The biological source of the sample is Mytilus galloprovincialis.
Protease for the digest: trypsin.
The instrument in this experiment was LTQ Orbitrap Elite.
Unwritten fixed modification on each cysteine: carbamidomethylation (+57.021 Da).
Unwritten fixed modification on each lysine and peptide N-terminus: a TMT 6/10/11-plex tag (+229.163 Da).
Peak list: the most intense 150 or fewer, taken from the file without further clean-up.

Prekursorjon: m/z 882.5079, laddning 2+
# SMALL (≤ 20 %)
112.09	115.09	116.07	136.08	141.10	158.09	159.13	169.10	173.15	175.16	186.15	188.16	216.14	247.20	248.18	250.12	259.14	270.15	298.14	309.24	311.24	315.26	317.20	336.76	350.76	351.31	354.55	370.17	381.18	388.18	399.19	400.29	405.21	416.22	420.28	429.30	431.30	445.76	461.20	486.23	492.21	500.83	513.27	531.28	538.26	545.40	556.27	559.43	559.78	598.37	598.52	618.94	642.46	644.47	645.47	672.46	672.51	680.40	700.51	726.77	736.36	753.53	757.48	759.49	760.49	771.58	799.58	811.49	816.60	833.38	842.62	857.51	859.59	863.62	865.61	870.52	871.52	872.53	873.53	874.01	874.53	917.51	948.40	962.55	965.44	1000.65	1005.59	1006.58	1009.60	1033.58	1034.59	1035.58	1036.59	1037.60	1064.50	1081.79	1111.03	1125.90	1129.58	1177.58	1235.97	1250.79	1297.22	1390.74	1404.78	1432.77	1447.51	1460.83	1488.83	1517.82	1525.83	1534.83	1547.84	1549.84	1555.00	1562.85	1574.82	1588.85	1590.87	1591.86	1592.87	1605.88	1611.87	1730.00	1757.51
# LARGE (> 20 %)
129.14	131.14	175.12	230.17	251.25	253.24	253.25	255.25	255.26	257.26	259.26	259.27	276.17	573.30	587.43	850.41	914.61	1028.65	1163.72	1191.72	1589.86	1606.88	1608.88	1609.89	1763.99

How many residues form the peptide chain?
Residues: 11.

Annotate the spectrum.
175.12 y1+
276.17 y2+
405.21 y3+
573.30 y5+
736.36 y6+
850.41 y7+
965.44 y8+
1064.50 y9+
1177.58 y10+
587.43 b1+
700.51 b2+
799.58 b3+
914.61 b4+
1028.65 b5+
1191.72 b6+
680.40 b8++
158.09 y1-NH3+
259.14 y2-NH3+
388.18 y3-NH3+
556.27 y5-NH3+
833.38 y7-NH3+
948.40 y8-NH3+
559.43 a1+
672.51 a2+
771.58 a3+
1163.72 a6+
1763.99 parent+
298.14 int PAE
399.19 int PAET
461.20 int YPAE
492.21 int VDNY
112.09 immonium R-NH3
136.08 immonium Y
230.17 whole tag
129.14 reporter ion
131.14 reporter ion

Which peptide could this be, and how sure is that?
KIVDNYPAETR [near certain, 99%]

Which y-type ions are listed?
y1, y2, y3, y5, y6, y7, y8, y9 and y10.

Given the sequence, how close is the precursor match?
Taking 882.5064 as the calculated m/z, the error equals +1.7 ppm.